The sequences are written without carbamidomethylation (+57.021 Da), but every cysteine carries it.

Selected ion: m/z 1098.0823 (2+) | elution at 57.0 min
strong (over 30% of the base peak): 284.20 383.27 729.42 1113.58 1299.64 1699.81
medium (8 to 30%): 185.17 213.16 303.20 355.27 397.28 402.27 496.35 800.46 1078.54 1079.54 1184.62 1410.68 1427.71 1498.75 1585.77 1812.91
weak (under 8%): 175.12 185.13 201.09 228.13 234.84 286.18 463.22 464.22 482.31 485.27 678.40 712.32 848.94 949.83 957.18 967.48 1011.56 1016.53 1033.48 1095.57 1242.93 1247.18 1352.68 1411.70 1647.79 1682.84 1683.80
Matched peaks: 303.20 -> y3 | 402.27 -> y4 | 729.42 -> y7 | 800.46 -> y8 | 1016.53 -> y10 | 1113.58 -> y11 | 1184.62 -> y12 | 1299.64 -> y13 | 1427.71 -> y14 | 1498.75 -> y15 | 1585.77 -> y16 | 1699.81 -> y17 | 1812.91 -> y18 | 213.16 -> b2 | 284.20 -> b3 | 383.27 -> b4 | 496.35 -> b5 | 1011.56 -> b10 | 286.18 -> y3-NH3 | 1095.57 -> y11-H2O | 1410.68 -> y14-NH3 | 185.17 -> a2 | 355.27 -> a4 | 201.09 -> int EA | 228.13 -> int IN
Candidate sequences:
#1 LVAVINSAQDAPSEAPTEVGVK [99%]
Theoretical neutral mass: 2194.1481 Da
Neutral mass: 2194.150 Da
Residues whose order the peaks leave open: L1-V2, S13-E14, P16-E18, G20-K22

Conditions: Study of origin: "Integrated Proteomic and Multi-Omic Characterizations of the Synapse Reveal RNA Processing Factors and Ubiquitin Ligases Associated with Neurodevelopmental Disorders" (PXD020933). The study covers Homo sapiens and Mus musculus. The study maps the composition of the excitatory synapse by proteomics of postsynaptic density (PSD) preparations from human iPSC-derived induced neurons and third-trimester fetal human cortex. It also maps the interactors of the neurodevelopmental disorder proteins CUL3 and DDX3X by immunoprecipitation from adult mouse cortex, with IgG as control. Recorded for this sample: strain: hiPSC-derived induced neurons; material: induced neurons; time: 3 weeks; extract: postsynaptic density fraction. Protease used: trypsin. Setup: Q Exactive, HCD.